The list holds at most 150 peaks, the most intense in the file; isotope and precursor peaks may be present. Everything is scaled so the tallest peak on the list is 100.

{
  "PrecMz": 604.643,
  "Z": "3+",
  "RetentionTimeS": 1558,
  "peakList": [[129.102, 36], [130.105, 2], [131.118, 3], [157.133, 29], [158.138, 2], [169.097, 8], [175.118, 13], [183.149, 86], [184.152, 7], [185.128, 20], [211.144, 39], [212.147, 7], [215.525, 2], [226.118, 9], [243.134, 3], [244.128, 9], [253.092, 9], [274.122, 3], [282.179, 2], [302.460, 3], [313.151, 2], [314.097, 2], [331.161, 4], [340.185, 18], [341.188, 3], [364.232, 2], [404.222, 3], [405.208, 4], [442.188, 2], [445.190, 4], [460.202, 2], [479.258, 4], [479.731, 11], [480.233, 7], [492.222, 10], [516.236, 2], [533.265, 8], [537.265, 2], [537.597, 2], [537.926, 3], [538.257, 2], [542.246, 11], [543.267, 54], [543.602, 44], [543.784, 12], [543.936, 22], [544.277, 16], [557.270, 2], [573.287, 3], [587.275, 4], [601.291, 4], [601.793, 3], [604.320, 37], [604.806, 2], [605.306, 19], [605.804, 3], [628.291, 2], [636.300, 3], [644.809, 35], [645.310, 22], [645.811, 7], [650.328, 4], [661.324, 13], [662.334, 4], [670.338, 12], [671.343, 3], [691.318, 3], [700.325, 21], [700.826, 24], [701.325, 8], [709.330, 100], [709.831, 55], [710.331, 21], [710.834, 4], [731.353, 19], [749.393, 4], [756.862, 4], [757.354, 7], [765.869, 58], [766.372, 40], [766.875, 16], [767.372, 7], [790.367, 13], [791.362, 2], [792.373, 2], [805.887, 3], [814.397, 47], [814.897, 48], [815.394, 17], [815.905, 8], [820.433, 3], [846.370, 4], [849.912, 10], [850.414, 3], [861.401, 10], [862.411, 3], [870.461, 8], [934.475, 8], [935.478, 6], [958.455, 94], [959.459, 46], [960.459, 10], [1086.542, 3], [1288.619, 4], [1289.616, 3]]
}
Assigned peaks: y1 +R (175.118), y3 +TE (405.208), y4 +Q (533.265), y5 +Q (661.324), y5^2+ (331.161), y6 +E (790.367), y7 +A (861.401), y8 +P (958.455), y8^2+ (479.731), y9 +K (1086.542), y9^2+ (543.784), y10^2+ +D (601.291), y11 +S (1288.619), y11^2+ (644.809), y12^2+ +E (709.330), y13^2+ +L (765.869), y14^2+ +P (814.397), y14^3+ (543.267), y15^2+ +A (849.912), b2 +IA (185.128), b3 +P (282.179), y4-17 (516.236), y11-17^2+ (636.300), y12-18^2+ (700.325), y13-18^2+ (756.862), y13-17^2+ (757.354), y14-17^2+ (805.887), b9-17 (934.475), a2 (157.133), AP internal (169.097), PL-28 internal (183.149), PL internal (211.144), LE internal (243.134), DK internal (244.128), PLE internal (340.185), LESD internal (445.190), ESDK internal (460.202), PLESD internal (542.246), PLESDK internal (670.338), a2 13C (158.138), PL-28 internal 13C (184.152), PL internal 13C (212.147), PLE internal 13C (341.188), y8^2+ 13C (480.233), y14^3+ 13C (543.602), y14^3+ 13C2 (543.936), y10^2+ 13C (601.793), y11^2+ 13C (645.310), y11^2+ 13C2 (645.811), PLESDK internal 13C (671.343), y12-18^2+ 13C (700.826), y12-18^2+ 13C2 (701.325), y12^2+ 13C (709.831), y12^2+ 13C2 (710.331), y12^2+ 13C3 (710.834), y13^2+ 13C (766.372), y13^2+ 13C2 (766.875), y13^2+ 13C3 (767.372), y14^2+ 13C (814.897), y14^2+ 13C2 (815.394), y15^2+ 13C (850.414), y7 13C (862.411), b9-17 13C (935.478), y8 13C (959.459), y8 13C2 (960.459), y11 13C (1289.616)
Best match: IAPLESDKPAEQQTER [99%]
PTMs: none
Molecular formula: C76H126N22O29
Theoretical neutral mass: 1810.9061 Da
Explained intensity: 83%
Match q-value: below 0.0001
Measured neutral mass: 1810.907 Da
Residues the ladder does not order: T14-E15
Likely also present: IC[+57.0215]NAVM[+15.9949]VTQR/2 at m/z 604.30, with b2 (274.122), y3 (404.222), y5 (650.328), y6 (749.393), y7 (820.433)

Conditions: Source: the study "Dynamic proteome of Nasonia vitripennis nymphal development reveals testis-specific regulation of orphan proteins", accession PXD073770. Taxon: Nasonia vitripennis. Peptides were produced with trypsin as the protease. The measurements were made on Q Exactive HF.